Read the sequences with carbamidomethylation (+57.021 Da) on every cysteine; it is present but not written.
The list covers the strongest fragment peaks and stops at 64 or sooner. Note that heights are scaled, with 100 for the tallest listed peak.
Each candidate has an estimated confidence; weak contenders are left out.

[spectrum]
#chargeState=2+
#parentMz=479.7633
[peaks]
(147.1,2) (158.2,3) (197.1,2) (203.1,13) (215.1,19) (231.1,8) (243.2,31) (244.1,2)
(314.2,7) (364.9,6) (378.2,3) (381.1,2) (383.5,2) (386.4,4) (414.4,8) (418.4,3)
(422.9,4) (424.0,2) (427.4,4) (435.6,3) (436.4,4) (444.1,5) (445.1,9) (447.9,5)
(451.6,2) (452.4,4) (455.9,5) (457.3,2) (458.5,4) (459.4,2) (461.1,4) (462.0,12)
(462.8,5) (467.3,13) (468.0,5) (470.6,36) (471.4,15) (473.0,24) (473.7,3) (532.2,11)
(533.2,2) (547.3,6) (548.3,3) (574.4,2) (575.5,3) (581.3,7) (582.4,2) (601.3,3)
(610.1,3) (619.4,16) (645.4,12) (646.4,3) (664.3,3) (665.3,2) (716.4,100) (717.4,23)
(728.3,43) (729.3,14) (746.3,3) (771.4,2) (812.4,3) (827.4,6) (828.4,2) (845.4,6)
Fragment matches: 147.1 (y1), 215.1 (a2), 243.2 (b2), 314.2 (b3), 414.4 (y8-H2O++), 427.4 (b4), 470.6 (precursor-H2O++), 532.2 (y5), 533.2 (y5 isotope), 645.4 (y6), 646.4 (y6 isotope), 716.4 (y7), 717.4 (y7 isotope), 812.4 (b8), 827.4 (y8-H2O), 845.4 (y8)
Peptide call: LEALNEAAK, probability 0.99
Precursor mass error: -1.1 ppm; Explained intensity: 48%; Precursor neutral mass: 957.512 Da; Order not fixed by the main ion series: N5-A8

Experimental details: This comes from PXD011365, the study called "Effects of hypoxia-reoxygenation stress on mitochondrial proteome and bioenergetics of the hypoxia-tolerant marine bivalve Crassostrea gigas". This sample is of Magallana gigas origin. Conditions of this sample: material: gill mitochondria; extract: phosphoprotein-enriched mitochondrial proteins. Protein cleavage by trypsin. Fragment m/z values are accurate only to about 0.5.